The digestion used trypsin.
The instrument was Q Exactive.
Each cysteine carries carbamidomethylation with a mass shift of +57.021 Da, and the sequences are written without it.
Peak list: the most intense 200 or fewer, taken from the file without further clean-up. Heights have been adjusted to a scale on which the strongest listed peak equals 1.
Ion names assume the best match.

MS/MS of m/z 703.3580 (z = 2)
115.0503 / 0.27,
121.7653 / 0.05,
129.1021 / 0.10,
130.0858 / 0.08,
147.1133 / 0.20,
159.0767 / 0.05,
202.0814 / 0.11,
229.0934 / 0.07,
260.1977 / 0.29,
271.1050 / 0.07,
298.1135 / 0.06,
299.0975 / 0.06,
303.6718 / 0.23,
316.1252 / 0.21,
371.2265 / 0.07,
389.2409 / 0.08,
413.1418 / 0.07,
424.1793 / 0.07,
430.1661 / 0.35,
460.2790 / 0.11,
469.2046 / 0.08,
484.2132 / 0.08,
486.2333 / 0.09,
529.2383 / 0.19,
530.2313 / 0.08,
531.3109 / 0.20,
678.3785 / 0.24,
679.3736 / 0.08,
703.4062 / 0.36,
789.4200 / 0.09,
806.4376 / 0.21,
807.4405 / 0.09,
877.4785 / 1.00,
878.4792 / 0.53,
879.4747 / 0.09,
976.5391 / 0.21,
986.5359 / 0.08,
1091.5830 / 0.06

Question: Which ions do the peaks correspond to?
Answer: 147.11 is y(1) +K, 260.20 is y(2) +L, 389.24 is y(3) +E, 460.28 is y(4) +A, 531.31 is y(5) +A, 678.38 is y(6) +F, 806.44 is y(7) +Q, 877.48 is y(8) +A, 976.54 is y(9) +V, 115.05 is b(1) +[Carbamyl]-A, 202.08 is b(2) +S, 316.13 is b(3) +N, 430.17 is b(4) +N, 529.24 is b(5) +V, 129.10 is y(1)-H2O, 130.09 is y(1)-NH3, 371.23 is y(3)-H2O, 789.42 is y(7)-NH3, 298.11 is b(3)-H2O, 299.10 is b(3)-NH3, 413.14 is b(4)-NH3, 229.09 is int NN, 807.44 is y(7) 13C, 878.48 is y(8) 13C, 879.47 is y(8) 13C2

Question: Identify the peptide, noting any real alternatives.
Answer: [Carbamyl]-ASNNVAQFAAELK
Reliability: 85%

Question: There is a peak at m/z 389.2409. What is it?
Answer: The peak at m/z 389.2409 belongs to y(3), i.e. the last 3 residues (ELK), charge 1+.

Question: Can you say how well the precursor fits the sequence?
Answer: The calculated m/z is 703.3571, so the error is +1.2 ppm.

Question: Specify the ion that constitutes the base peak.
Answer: The m/z 877.4785 peak is y(8), meaning the last 8 residues (AQFAAELK), charge 1+.